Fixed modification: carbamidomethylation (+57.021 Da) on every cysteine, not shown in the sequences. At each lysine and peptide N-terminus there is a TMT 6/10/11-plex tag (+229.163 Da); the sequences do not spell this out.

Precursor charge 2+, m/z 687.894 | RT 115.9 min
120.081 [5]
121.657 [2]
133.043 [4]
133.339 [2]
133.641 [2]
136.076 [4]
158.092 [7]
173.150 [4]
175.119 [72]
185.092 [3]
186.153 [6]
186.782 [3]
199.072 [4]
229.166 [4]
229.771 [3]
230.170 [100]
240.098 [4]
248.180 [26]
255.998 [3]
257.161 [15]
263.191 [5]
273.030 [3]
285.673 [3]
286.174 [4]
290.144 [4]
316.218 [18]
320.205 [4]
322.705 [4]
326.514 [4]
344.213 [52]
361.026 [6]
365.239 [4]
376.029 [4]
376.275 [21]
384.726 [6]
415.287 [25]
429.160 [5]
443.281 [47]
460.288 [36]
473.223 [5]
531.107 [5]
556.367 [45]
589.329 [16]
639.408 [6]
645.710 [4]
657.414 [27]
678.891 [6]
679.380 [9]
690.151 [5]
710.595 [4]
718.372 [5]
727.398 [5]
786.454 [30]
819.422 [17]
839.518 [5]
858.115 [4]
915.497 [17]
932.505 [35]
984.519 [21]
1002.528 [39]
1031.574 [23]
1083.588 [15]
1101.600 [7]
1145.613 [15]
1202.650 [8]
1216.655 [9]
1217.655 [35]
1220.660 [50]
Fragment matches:
* 175.119 = y1+
* 460.288 = y4+
* 589.329 = y5+
* 718.372 = y6+
* 819.422 = y7+
* 932.505 = y8+
* 1031.574 = y9+
* 344.213 = b1+
* 443.281 = b2+
* 556.367 = b3+
* 657.414 = b4+
* 786.454 = b5+
* 915.497 = b6+
* 1002.528 = b7+
* 1101.600 = b8+
* 158.092 = y1-NH3+
* 257.161 = y2-NH3+
* 639.408 = b4-H2O+
* 984.519 = b7-H2O+
* 1083.588 = b8-H2O+
* 316.218 = a1+
* 415.287 = a2+
* 678.891 = p-H2O++
* 679.380 = p-NH3++
* 286.174 = int. SVV
* 473.223 = int. LTEE
* 230.170 = tag ion
Peptide call: NVLTEESVVR
Confidence in the match: 99%
Matched intensity: 70%
Source protein: C5a anaphylatoxin chemotactic receptor 1 (C5AR1, P21730)
Taxon: Homo sapiens
Neutral mass: 1373.773 Da
Order taken from the database: none

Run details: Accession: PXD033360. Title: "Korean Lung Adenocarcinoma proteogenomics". Source species: Homo sapiens. Conditions of this sample: material: lung tissue; clinical group: never-smoker lung adenocarcinoma without EGFR or ALK alteration; extract: tryptic peptides, high-pH reversed-phase fraction, global proteome; fraction: 6. The digestion used trypsin. Mass spectrometer Q Exactive, fragmentation HCD.